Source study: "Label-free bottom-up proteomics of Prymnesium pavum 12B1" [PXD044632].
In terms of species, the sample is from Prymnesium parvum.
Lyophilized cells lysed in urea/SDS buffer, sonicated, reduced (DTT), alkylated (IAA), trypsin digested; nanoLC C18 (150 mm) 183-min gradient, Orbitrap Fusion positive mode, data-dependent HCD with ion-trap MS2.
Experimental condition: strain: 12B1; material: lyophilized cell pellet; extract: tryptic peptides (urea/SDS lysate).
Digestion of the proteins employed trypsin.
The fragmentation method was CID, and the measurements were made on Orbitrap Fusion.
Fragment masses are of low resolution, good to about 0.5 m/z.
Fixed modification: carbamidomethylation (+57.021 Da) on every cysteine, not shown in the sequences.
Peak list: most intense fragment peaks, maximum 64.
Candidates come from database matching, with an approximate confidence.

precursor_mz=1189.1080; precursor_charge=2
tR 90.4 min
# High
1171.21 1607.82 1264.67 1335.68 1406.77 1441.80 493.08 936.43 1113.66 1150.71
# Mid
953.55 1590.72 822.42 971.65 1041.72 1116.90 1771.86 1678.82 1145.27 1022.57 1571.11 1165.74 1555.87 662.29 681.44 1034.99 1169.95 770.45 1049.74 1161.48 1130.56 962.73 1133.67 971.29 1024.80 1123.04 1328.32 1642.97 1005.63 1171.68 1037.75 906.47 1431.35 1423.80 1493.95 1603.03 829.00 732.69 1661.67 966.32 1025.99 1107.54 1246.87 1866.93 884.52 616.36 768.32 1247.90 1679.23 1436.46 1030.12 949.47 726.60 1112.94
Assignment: IITASAAAANSAANTLNSELSTSAK [very high, 99%]
Molecular formula: C98H169N29O39 | Theoretical neutral mass: 2376.2132 Da | Precursor mass error: -5.0 ppm | Explained intensity: 48% | Bond coverage: 12 of 24 | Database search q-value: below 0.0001 | Source protein: Uncharacterized protein (AB1Y20_003061, A0AB34JC70) | Order taken from the database: I1-A8, L20-K25
Peak annotations: 822.42 is y8; 936.43 is y9; 1049.74 is y10; 1150.71 is y11; 1264.67 is y12; 1335.68 is y13; 1406.77 is y14; 1607.82 is y16; 1678.82 is y17; 770.45 is b9; 884.52 is b10; 971.65 is b11; 1113.66 is b13; 1441.80 is b16; 1555.87 is b17; 1642.97 is b18; 1771.86 is b19; 1133.67 is y11-NH3; 681.44 is b8-H2O; 953.55 is b11-H2O; 1423.80 is b16-H2O; 1866.93 is b20-H2O